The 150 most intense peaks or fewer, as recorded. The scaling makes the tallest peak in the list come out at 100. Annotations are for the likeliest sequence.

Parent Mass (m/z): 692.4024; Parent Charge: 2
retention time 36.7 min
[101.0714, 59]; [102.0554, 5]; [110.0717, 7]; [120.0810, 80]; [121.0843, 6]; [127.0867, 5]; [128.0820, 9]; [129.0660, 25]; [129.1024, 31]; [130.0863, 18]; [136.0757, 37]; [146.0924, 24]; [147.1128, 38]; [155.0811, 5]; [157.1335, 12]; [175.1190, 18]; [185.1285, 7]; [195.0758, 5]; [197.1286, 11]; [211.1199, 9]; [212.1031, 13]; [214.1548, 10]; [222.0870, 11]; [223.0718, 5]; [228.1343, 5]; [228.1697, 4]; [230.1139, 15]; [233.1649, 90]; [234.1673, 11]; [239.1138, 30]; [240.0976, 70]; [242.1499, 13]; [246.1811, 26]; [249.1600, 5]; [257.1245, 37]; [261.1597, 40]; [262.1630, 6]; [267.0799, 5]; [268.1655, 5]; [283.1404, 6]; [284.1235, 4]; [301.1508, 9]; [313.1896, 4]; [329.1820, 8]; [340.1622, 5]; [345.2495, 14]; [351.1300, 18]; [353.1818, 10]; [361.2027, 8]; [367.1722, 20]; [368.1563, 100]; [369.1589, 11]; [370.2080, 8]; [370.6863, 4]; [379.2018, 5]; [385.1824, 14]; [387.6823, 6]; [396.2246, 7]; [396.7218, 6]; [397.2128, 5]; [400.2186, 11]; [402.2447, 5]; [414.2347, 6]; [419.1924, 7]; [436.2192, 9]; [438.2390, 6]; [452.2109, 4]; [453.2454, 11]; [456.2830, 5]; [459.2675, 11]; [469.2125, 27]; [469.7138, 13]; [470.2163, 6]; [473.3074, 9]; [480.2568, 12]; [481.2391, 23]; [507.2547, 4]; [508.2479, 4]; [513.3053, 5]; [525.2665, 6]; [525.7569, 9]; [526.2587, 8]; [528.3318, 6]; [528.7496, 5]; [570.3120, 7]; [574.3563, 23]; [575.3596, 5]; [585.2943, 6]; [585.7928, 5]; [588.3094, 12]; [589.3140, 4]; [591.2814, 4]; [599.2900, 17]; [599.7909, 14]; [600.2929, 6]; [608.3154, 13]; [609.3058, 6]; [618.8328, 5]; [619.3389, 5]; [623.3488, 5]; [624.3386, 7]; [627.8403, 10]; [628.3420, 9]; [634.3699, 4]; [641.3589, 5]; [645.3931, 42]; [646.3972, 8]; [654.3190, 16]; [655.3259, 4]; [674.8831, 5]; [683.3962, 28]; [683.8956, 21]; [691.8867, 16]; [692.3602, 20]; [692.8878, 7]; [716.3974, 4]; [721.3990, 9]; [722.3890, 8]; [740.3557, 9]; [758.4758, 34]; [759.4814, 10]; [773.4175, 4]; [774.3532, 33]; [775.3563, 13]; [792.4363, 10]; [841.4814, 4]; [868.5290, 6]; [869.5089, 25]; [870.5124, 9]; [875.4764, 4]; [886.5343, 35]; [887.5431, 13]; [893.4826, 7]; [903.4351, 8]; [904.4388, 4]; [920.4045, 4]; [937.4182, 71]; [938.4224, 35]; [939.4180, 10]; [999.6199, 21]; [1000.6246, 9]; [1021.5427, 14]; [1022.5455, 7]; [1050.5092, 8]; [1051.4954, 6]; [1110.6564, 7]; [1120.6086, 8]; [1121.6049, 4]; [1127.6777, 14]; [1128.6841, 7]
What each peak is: 147.11 = y1+ +K, 246.18 = y2+ +V, 345.25 = y3+ +V, 473.31 = y4+ +Q, 574.36 = y5+ +T, 645.39 = y6+ +A, 758.48 = y7+ +L, 886.53 = y8+ +Q, 999.62 = y9+ +I, 1127.68 = y10+ +Q, 257.12 = b2+ +QQ, 385.18 = b3+ +Q, 129.10 = y1-H2O+, 130.09 = y1-NH3+, 228.17 = y2-H2O+, 456.28 = y4-NH3+, 868.53 = y8-H2O+, 869.51 = y8-NH3+, 1110.66 = y10-NH3+, 239.11 = b2-H2O+, 240.10 = b2-NH3+, 367.17 = b3-H2O+, 368.16 = b3-NH3+, 480.26 = b4-H2O+, 481.24 = b4-NH3+, 608.32 = b5-H2O+, 721.40 = b6-H2O+, 722.39 = b6-NH3+, 792.44 = b7-H2O+, 893.48 = b8-H2O+, 1021.54 = b9-H2O+, 1120.61 = b10-H2O+, 101.07 = a1+, 683.40 = precursor-H2O++, 157.13 = internal LA-CO, 185.13 = internal LA, 212.10 = internal TQ-H2O, 214.15 = internal QI-CO, 228.13 = internal QV, 230.11 = internal TQ, 242.15 = internal QI, 283.14 = internal ATQ-H2O, 301.15 = internal ATQ, 313.19 = internal QLA, 329.18 = internal TQV, 370.21 = internal QQI, 400.22 = internal ATQV, 414.23 = internal QLAT, 369.16 = b3-NH3+ 13C, 575.36 = y5+ 13C, 646.40 = y6+ 13C, 683.90 = precursor-H2O++ 13C, 759.48 = y7+ 13C, 870.51 = y8-NH3+ 13C, 887.54 = y8+ 13C, 1000.62 = y9+ 13C, 1022.55 = b9-H2O+ 13C, 1121.60 = b10-H2O+ 13C, 1128.68 = y10+ 13C
Peptide candidates:
1. QQQIQLATQVVK (confident)
Formula: C60H106N18O19
Error: +1.5 ppm
Share of listed intensity explained: 49%
Neutral mass: 1382.790 Da

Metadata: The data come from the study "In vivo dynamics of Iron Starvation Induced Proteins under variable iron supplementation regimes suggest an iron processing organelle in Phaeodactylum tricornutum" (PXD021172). The sample originates from Phaeodactylum tricornutum. Protease for the digest: trypsin. Data were collected on Q Exactive Plus.